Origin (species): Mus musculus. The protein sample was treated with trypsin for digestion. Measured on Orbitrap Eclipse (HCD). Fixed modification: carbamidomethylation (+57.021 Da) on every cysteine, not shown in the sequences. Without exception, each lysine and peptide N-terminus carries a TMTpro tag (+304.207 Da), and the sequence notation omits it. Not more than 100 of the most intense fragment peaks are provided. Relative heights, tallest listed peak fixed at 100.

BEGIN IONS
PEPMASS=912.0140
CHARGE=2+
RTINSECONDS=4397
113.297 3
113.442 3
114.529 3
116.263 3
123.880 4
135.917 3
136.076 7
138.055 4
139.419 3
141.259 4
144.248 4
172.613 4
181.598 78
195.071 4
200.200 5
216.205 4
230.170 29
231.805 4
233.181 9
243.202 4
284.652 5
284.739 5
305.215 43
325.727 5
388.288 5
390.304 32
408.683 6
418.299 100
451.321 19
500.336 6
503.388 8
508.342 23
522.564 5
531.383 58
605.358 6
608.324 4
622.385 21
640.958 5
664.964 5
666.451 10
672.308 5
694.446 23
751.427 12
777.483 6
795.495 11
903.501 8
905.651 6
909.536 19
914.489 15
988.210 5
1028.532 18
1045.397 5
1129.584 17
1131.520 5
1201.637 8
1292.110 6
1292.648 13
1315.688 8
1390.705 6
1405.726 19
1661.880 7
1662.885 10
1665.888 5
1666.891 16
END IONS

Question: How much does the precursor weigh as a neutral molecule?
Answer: Computed: 1822.013 Da. Method: (m/z − 1.00728) × 2.

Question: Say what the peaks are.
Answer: b1 418.299, b2 531.383, tag ion 305.215, a1 390.304, b3 694.446, y2 508.342, y3 622.385, b5 909.536, y9 1405.726, y1 451.321, y6 1028.532, y7 1129.584, y5 914.489, y8 1292.648, y4 751.427, b4 795.495, a3 666.451, b8 1315.688, b7 1201.637, precursor-NH3++ 903.501, a2 503.388, Y immonium 136.076, b4-H2O 777.483, y3-NH3 605.358

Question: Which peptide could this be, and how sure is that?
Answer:
1. LIYTNYENGK [99%]

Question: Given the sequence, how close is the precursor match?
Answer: That is an error of +0.7 ppm, since the calculated m/z is 912.0134.

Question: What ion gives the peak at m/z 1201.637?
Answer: You are looking at b7 at m/z 1201.637, which corresponds to the first 7 residues (LIYTNYE), charge 1+.

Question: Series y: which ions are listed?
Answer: y1, y2, y3, y4, y5, y6, y7, y8 and y9.